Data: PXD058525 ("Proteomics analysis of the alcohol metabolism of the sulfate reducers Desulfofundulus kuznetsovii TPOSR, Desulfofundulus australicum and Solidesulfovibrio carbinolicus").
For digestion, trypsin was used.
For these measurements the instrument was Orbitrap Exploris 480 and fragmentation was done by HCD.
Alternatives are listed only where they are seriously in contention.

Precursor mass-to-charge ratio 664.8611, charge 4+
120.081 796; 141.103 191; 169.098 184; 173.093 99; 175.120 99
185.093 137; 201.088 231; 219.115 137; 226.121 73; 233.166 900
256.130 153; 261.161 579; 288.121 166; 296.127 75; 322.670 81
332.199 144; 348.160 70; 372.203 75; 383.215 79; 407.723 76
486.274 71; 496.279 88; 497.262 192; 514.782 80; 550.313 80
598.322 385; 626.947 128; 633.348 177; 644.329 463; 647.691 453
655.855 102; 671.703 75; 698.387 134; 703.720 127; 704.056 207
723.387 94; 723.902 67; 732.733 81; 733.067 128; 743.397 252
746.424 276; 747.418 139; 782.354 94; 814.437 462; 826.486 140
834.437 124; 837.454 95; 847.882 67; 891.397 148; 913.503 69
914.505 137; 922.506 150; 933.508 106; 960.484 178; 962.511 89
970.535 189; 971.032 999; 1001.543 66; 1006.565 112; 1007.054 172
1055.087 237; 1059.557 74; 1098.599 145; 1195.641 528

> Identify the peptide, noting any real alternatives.
LFAESPAPGILDHLPQGVAVFNAHR (0.99)

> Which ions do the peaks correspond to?
y(18)(2+): 971.03
a(2): 233.17
immonium F: 120.08
b(2): 261.16
y(11): 1195.64
y(5): 644.33
y(7): 814.44
y(18)(3+): 647.69
y(11)(2+): 598.32
y(6): 743.40
y(20)(2+): 1055.09
internal AE: 201.09
y(20)(3+) iso1: 704.06
y(4): 497.26
internal PA-CO: 141.10
y(9): 970.54
internal PA: 169.10
b(20)(2+): 1007.05
internal AES: 288.12
internal SPA: 256.13
y(17)(2+): 922.51
y(10): 1098.60
b(3): 332.20
internal FA: 219.12
internal SP: 185.09
y(21)(3+) iso1: 733.07
y(20)(3+): 703.72
internal AE-CO: 173.09
y(1): 175.12
y(15)(2+): 837.45
y(13)(2+): 723.39
y(18)-NH3(2+): 962.51
internal PGILD: 496.28
y(5)(2+): 322.67
y(21)(3+): 732.73
y(3): 383.22
y(7)(2+): 407.72
y(6)(2+): 372.20
internal PQ: 226.12
internal FAE: 348.16
y(8): 913.50
Likely interfering peptide: RGELIEFDVVSNPEFLK/3 at m/z 664.69, with b(6) 698.39, y(7) 834.44, y(8) 933.51, b(8) 960.48, b(9) 1059.56